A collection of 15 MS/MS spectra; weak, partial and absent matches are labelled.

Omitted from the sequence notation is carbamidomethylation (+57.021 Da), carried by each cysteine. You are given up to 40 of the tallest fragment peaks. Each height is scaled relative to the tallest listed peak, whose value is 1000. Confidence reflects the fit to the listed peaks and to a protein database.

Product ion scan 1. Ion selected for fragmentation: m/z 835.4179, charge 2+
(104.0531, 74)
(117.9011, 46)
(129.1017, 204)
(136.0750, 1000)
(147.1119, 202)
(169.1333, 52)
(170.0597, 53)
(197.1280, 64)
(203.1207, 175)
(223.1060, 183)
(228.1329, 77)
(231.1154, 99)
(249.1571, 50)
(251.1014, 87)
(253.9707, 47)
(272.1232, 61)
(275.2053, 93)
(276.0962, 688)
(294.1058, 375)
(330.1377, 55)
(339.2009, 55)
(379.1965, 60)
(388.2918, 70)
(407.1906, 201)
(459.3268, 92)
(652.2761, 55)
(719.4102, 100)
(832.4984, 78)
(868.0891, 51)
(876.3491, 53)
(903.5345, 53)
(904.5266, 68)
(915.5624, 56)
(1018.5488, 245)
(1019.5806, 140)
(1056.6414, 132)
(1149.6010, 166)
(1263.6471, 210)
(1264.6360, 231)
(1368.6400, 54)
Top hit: (carb)-SYLNMDAIMEAIKK
Probability correct: 90%
Intensity explained: 69%; Neutral mass: 1668.821 Da
Assigned peaks: 104.0531 immonium M; 129.1017 y1-H2O; 136.0750 immonium Y; 147.1119 y1; 228.1329 LN internal; 275.2053 y2; 276.0962 b2-H2O; 294.1058 b2; 379.1965 a3; 388.2918 y3; 407.1906 b3; 459.3268 y4; 652.2761 b5; 719.4102 y6; 832.4984 y7; 903.5345 y8; 1018.5488 y9; 1149.6010 y10; 1263.6471 y11

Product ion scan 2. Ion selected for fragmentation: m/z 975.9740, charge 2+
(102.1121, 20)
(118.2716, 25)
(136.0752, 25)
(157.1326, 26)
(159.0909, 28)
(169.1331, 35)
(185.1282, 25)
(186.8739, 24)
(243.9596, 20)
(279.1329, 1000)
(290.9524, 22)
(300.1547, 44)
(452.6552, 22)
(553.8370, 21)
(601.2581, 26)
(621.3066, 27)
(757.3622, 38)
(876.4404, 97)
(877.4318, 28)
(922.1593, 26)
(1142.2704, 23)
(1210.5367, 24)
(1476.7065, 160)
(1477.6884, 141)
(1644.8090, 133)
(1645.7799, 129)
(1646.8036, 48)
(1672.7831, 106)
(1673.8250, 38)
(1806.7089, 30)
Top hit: ALDYWARPGPFSDPVPY
Probability correct: 75%
Neutral mass: 1949.933 Da
Assigned peaks: 136.0752 immonium Y; 157.1326 a2; 159.0909 immonium W; 185.1282 b2; 279.1329 y2; 300.1547 b3; 601.2581 PGPFSD internal; 876.4404 b7; 1476.7065 b13; 1644.8090 a15; 1672.7831 b15

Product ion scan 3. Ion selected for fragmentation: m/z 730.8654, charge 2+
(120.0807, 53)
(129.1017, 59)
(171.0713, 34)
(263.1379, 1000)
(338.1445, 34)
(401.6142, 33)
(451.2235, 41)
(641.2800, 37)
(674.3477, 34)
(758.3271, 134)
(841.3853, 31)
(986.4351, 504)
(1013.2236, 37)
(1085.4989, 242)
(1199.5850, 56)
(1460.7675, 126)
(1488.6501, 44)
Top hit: HAELCFLDVIPF
Probability correct: 99%
Intensity explained: 80%; Neutral mass: 1459.716 Da
Assigned peaks: 120.0807 immonium F; 263.1379 y2; 338.1445 b3; 451.2235 b4; 758.3271 b6; 986.4351 b8; 1085.4989 b9

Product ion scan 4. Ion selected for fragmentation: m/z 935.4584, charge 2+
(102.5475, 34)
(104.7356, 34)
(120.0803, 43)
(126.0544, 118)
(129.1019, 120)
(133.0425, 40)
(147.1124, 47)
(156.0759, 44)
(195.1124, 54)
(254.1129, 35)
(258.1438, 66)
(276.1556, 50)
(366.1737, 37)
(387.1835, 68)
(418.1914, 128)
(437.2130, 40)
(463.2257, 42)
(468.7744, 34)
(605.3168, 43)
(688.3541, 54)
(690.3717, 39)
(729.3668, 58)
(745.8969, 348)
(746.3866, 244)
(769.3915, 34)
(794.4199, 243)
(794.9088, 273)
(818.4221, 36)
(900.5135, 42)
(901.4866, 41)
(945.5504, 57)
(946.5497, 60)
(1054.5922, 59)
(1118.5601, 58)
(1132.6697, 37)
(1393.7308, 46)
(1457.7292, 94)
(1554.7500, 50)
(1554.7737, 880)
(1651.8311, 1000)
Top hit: MSPPPGNAGPVIM(ox)SIEEK
Probability correct: 85%
Intensity explained: 58%; Neutral mass: 1868.902 Da
Assigned peaks: 129.1019 y1-H2O; 147.1124 y1; 195.1124 PP internal; 258.1438 y2-H2O; 276.1556 y2; 366.1737 PPGN internal; 387.1835 y3-H2O; 437.2130 PPGNA internal; 463.2257 PPPGN internal; 605.3168 y5; 688.3541 y6-CH4SO; 729.3668 y14²⁺; 769.3915 y15-NH3²⁺; 1118.5601 b12; 1393.7308 y14-CH4SO; 1457.7292 y14; 1554.7737 y15; 1651.8311 y16

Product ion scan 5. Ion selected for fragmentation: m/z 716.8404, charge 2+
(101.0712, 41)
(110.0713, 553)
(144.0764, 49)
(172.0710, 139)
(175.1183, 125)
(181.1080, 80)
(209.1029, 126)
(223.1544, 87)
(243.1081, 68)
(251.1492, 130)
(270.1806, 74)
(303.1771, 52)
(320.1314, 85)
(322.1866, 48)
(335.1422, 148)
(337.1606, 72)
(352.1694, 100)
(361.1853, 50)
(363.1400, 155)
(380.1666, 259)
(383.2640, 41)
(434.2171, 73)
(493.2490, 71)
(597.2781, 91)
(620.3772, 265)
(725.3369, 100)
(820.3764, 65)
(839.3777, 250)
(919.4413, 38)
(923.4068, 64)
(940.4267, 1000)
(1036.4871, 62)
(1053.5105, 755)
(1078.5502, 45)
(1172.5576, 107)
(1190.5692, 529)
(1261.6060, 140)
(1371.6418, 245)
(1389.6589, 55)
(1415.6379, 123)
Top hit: (carb)-QAHLTNQYMQR
Probability correct: 90%
Intensity explained: 80%; Neutral mass: 1431.666 Da
Assigned peaks: 101.0712 immonium Q; 110.0713 immonium H; 144.0764 a1; 172.0710 b1; 175.1183 y1; 181.1080 AH-CO internal; 209.1029 AH internal; 223.1544 HL-CO internal; 243.1081 b2; 251.1492 HL internal; 303.1771 y2; 322.1866 AHL internal; 352.1694 a3; 363.1400 b3-NH3; 380.1666 b3; 434.2171 y3; 493.2490 b4; 597.2781 y4; 725.3369 y5; 839.3777 y6; 923.4068 y7-NH3; 940.4267 y7; 1036.4871 y8-NH3; 1053.5105 y8; 1172.5576 y9-H2O; 1190.5692 y9; 1261.6060 y10

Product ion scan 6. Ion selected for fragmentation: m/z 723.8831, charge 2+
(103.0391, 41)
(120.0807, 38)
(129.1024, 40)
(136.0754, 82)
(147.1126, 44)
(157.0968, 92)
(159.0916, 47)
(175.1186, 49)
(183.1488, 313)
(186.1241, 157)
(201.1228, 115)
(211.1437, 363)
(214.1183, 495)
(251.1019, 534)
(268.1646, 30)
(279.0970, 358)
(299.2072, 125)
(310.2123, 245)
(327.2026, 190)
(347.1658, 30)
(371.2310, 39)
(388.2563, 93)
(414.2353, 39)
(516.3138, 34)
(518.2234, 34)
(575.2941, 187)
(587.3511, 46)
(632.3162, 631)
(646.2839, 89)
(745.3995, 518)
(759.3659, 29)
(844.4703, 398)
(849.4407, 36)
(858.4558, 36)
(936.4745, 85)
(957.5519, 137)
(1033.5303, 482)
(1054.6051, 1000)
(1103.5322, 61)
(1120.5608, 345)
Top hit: (carb)-GLISPSDFAQLQK
Probability correct: 85%
Intensity explained: 32%; Neutral mass: 1445.752 Da
Assigned peaks: 120.0807 immonium F; 129.1024 y1-H2O; 147.1126 y1; 186.1241 a2; 214.1183 b2; 299.2072 a3; 327.2026 b3; 371.2310 y3-NH3; 388.2563 y3; 414.2353 b4; 516.3138 y4; 518.2234 PSDFA internal; 587.3511 y5; 646.2839 PSDFAQ internal; 849.4407 y7; 936.4745 y8; 1033.5303 y9; 1103.5322 y10-NH3; 1120.5608 y10

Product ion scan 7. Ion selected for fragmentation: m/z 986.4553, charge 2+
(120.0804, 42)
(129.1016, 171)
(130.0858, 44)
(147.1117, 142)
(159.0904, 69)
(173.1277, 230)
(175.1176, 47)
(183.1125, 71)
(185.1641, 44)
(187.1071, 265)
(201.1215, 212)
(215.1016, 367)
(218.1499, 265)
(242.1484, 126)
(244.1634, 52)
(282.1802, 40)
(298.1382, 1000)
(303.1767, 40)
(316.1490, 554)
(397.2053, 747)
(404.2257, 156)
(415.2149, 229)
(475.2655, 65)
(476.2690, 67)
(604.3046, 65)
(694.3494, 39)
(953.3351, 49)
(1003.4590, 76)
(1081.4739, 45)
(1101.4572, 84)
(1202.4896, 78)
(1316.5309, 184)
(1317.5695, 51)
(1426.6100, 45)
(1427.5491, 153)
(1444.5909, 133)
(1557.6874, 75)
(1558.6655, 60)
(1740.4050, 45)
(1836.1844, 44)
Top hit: DVTVLQNTDGN(-nh3)NNEAWAK
Probability correct: 20%
Runners-up: DVTVLQNTDGNN(-nh3)NEAWAK (confidence 20%); DVTVLQNTDGNNN(-nh3)EAWAK (confidence 20%)
Neutral mass: 1970.896 Da
Assigned peaks (first sequence): 129.1016 y1-H2O; 130.0858 y1-NH3; 147.1117 y1; 159.0904 immonium W; 187.1071 a2; 201.1215 y2-NH3; 215.1016 b2; 218.1499 y2; 242.1484 LQ internal; 298.1382 b3-H2O; 316.1490 b3; 397.2053 b4-H2O; 404.2257 y3; 415.2149 b4; 475.2655 y4; 604.3046 y5; 1101.4572 y10; 1202.4896 y11; 1316.5309 y12; 1426.6100 y13-H2O; 1427.5491 y13-NH3; 1444.5909 y13; 1557.6874 y14

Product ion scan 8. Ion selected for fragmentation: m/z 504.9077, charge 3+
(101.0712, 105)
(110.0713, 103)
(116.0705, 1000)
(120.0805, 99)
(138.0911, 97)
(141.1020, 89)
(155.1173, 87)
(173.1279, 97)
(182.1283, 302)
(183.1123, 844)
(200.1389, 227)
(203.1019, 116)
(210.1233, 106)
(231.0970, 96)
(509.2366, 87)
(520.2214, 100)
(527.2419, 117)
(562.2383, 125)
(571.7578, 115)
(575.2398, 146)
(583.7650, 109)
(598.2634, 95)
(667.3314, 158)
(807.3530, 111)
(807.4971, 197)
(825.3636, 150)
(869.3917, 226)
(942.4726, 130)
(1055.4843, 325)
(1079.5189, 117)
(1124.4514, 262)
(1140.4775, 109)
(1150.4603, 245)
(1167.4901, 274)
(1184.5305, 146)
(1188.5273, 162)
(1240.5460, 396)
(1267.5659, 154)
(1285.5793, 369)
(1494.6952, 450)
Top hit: QVTESVSDSITVLP plus a calcium ion in place of two protons (+37.947 Da), site not determined
Probability correct: 40%
Neutral mass: 1511.701 Da
Assigned peaks: 101.0712 a1; 116.0705 y1; 200.1389 a2; 210.1233 b2-H2O; 527.2419 b5-H2O; 869.3917 y8; 1055.4843 y10; 1167.4901 b11-H2O; 1184.5305 y11; 1267.5659 y12-H2O; 1285.5793 y12

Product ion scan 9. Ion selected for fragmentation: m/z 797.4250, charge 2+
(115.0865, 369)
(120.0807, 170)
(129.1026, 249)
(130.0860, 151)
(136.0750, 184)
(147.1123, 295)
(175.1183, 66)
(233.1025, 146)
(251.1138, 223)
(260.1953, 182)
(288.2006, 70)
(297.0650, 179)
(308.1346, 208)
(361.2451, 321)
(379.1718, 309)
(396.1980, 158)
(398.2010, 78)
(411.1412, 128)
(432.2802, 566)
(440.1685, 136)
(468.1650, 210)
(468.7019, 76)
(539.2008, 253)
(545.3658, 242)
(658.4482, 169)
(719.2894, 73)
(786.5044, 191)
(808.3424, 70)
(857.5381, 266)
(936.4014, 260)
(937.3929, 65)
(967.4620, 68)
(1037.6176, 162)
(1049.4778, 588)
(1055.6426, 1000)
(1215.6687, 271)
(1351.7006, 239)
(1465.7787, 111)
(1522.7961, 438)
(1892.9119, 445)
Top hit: AGPH(ox)CPTAQLIATLK
Probability correct: 60%
Runners-up: AGP(ox)HCPTAQLIATLK (confidence 15%)
Neutral mass: 1592.835 Da
Assigned peaks (first sequence): 129.1026 y1-H2O; 130.0860 y1-NH3; 147.1123 y1; 251.1138 PH(ox) internal; 260.1953 y2; 308.1346 GPH(ox) internal; 361.2451 y3; 379.1718 b4; 398.2010 PTAQ internal; 411.1412 PH(ox)C internal; 432.2802 y4; 468.1650 GPH(ox)C internal; 468.7019 b9²⁺; 539.2008 b5; 545.3658 y5; 658.4482 y6; 719.2894 b7-H2O; 786.5044 y7; 808.3424 b8; 857.5381 y8; 936.4014 b9; 1049.4778 b10; 1055.6426 y10; 1215.6687 y11; 1351.7006 y12-NH3; 1465.7787 y13; 1522.7961 y14

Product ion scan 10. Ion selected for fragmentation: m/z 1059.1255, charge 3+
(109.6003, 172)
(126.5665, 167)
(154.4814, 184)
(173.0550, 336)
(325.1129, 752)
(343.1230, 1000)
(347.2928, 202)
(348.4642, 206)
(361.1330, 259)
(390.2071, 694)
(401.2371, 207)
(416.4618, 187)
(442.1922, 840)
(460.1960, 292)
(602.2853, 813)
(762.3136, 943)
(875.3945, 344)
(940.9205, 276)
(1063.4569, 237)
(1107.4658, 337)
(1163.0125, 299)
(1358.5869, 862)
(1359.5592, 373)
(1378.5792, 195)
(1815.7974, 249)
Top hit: (carb)-ESTVFEDLSDEAERDEYELLCPDNTR
Probability correct: 40%
Neutral mass: 3174.355 Da
Assigned peaks: 173.0550 b1; 343.1230 b3-H2O; 361.1330 b3; 390.2071 y3; 442.1922 b4-H2O; 460.1960 b4; 602.2853 y5; 762.3136 y6; 875.3945 y7; 940.9205 y15²⁺; 1163.0125 y19²⁺; 1358.5869 y22²⁺

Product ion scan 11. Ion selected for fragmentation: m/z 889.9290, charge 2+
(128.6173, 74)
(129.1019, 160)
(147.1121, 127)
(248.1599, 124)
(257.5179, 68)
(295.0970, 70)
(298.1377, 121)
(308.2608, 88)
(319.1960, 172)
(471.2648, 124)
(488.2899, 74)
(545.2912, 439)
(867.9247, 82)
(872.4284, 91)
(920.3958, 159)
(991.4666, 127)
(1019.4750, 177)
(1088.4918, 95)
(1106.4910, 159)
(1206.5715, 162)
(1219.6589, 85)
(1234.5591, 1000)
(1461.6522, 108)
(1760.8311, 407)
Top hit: RSVQW(diox)CAVSQPEATK
Probability correct: 85%
Intensity explained: 69%; Neutral mass: 1777.843 Da
Assigned peaks: 129.1019 y1-H2O; 147.1121 y1; 248.1599 y2; 298.1377 PEA internal; 319.1960 y3; 471.2648 b4; 545.2912 y5; 920.3958 b7; 991.4666 a8; 1019.4750 b8; 1088.4918 b9-H2O; 1106.4910 b9; 1234.5591 b10

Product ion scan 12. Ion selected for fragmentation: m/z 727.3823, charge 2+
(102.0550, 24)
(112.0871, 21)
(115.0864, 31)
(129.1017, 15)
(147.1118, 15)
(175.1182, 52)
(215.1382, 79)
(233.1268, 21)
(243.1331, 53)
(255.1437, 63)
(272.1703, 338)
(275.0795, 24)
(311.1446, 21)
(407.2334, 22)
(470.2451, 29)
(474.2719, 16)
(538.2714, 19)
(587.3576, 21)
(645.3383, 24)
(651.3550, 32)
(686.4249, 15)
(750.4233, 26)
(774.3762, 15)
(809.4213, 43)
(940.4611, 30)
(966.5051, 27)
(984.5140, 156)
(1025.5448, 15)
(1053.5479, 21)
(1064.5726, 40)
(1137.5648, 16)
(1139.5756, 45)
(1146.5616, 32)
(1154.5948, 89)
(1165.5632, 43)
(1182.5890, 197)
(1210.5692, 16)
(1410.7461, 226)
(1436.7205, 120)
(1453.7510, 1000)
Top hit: (carb)-VNGRPLEMIEPR
Probability correct: 80%
Neutral mass: 1452.750 Da
Assigned peaks: 102.0550 immonium E; 112.0871 immonium R-NH3; 115.0864 a1; 175.1182 y1; 255.1437 y2-NH3; 272.1703 y2; 470.2451 b4; 645.3383 y5; 774.3762 y6; 809.4213 b7; 940.4611 b8; 966.5051 y8-H2O; 984.5140 y8; 1025.5448 a9; 1053.5479 b9; 1154.5948 a10; 1165.5632 b10-NH3; 1182.5890 b10; 1453.7510 prec

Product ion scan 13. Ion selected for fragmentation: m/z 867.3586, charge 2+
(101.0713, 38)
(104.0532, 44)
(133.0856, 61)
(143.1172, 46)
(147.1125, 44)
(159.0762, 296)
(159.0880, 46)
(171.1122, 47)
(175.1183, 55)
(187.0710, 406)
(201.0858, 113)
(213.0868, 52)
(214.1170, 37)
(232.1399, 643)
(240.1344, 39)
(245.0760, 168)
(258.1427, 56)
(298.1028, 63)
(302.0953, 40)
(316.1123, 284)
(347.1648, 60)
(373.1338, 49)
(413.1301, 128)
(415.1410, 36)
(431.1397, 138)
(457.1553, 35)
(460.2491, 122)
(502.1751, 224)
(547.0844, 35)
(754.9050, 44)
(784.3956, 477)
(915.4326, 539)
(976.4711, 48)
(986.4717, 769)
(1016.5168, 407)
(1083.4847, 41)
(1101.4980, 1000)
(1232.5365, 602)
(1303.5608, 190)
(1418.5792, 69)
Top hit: DAEDAMDAMD(-h2o)GAVLDGR
Probability correct: 85%
Intensity explained: 85%; Neutral mass: 1732.703 Da
Assigned peaks: 104.0532 immonium M; 143.1172 AV-CO internal; 159.0762 a2; 171.1122 AV internal; 175.1183 y1; 187.0710 b2; 201.0858 AE internal; 232.1399 y2; 245.0760 ED internal; 298.1028 b3-H2O; 316.1123 b3; 347.1648 y3; 413.1301 b4-H2O; 431.1397 b4; 460.2491 y4; 502.1751 b5; 784.3956 y8; 915.4326 y9; 986.4717 y10; 1083.4847 y11-H2O; 1101.4980 y11; 1232.5365 y12; 1303.5608 y13

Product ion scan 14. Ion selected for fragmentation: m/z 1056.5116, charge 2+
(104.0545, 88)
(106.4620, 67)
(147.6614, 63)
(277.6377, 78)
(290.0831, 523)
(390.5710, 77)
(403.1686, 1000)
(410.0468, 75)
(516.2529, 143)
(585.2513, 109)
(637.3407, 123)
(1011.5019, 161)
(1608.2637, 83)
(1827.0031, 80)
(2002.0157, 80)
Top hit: (carb)-DMIILPEM(ox)VGSMVGVYNGK
Probability correct: 35%
Neutral mass: 2111.009 Da
Assigned peaks: 104.0545 immonium M; 290.0831 b2; 403.1686 b3; 516.2529 b4; 637.3407 y6; 1011.5019 y10

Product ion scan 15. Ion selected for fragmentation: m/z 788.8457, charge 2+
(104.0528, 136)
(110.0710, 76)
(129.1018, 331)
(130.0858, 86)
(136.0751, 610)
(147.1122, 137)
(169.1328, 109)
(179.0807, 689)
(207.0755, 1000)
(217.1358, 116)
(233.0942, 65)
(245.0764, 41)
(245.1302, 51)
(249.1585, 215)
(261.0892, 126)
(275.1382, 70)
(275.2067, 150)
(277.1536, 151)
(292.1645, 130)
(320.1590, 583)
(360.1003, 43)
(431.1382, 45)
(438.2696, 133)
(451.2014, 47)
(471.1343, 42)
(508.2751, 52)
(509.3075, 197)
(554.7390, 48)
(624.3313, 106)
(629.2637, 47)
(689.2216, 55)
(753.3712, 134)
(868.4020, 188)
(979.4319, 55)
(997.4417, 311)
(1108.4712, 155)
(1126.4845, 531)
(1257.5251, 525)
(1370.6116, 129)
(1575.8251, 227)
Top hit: (carb)-YLMEEDEDAYKK
Probability correct: 90%
Intensity explained: 87%; Neutral mass: 1575.677 Da
Assigned peaks: 104.0528 immonium M; 129.1018 y1-H2O; 130.0858 y1-NH3; 136.0751 immonium Y; 147.1122 y1; 179.0807 a1; 207.0755 b1; 217.1358 LM-CO internal; 233.0942 ME-CO internal; 245.0764 ED internal; 245.1302 LM internal; 261.0892 ME internal; 275.2067 y2; 292.1645 a2; 320.1590 b2; 360.1003 DED internal; 431.1382 DEDA internal; 438.2696 y3; 451.2014 b3; 509.3075 y4; 554.7390 y9-H2O²⁺; 624.3313 y5; 629.2637 y10²⁺; 753.3712 y6; 868.4020 y7; 979.4319 y8-H2O; 997.4417 y8; 1108.4712 y9-H2O; 1126.4845 y9; 1257.5251 y10; 1370.6116 y11

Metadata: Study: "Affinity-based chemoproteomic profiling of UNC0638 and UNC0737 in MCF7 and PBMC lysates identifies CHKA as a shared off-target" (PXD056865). Sampled organism(s): Homo sapiens. Digestion protease: trypsin. The instrument was Q Exactive. Multiply charged fragments may be listed at their singly charged m/z, since the data were charge-deconvoluted.